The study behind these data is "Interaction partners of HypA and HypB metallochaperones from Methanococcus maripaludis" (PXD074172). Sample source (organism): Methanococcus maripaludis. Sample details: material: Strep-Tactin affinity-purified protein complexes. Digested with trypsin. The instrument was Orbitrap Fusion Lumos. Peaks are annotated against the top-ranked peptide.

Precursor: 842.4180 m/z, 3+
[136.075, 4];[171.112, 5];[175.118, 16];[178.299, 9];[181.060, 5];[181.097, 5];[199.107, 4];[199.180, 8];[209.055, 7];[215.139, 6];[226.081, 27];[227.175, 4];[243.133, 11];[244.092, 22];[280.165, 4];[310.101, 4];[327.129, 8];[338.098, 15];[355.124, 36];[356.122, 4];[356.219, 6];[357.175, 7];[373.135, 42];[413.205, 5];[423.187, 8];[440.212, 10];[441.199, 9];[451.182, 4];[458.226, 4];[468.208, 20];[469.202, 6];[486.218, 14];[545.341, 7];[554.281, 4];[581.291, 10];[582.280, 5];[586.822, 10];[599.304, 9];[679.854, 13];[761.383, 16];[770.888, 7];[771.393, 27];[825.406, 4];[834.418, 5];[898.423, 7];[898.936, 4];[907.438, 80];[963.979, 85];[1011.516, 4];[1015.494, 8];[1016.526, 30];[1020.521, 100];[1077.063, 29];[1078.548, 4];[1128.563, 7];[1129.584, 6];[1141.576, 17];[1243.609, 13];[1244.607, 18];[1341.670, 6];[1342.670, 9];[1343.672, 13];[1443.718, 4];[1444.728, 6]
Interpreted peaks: 175.118 (y(1) +R) | 545.341 (y(5)) | 1016.526 (y(10)) | 586.822 (y(11)^2 +R) | 679.854 (y(13)^2 +GE) | 761.383 (y(14)^2 +Y) | 907.438 (y(16)^2 +EY) | 963.979 (y(17)^2 +L) | 1020.521 (y(18)^2 +L) | 1077.063 (y(19)^2 +I) | 1141.576 (y(20)^2 +E) | 244.092 (b(2) +EN) | 373.135 (b(3) +E) | 486.218 (b(4) +I) | 599.304 (b(5) +L) | 1341.670 (y(13)-NH3) | 1011.516 (y(18)-H2O^2) | 226.081 (b(2)-H2O) | 355.124 (b(3)-H2O) | 468.208 (b(4)-H2O) | 581.291 (b(5)-H2O) | 582.280 (b(5)-NH3) | 458.226 (a(4)) | 199.180 (internal IL-CO) | 215.139 (internal EI-CO) | 227.175 (internal IL) | 243.133 (internal EI) | 356.219 (internal EIL) | 357.175 (internal NEI) | 136.075 (imm Y) | 1342.670 (y(13)-NH3 M+1) | 1343.672 (y(13)-NH3 M+2)
Top candidate: ENEILLEYYGERPSTGEVSLAR (confidence 50%); or ENEILIEYYGERPSTGEVSLAR (confidence 50%)
The I/L forms fit the peaks equally well.
Precursor neutral mass: 2524.232 Da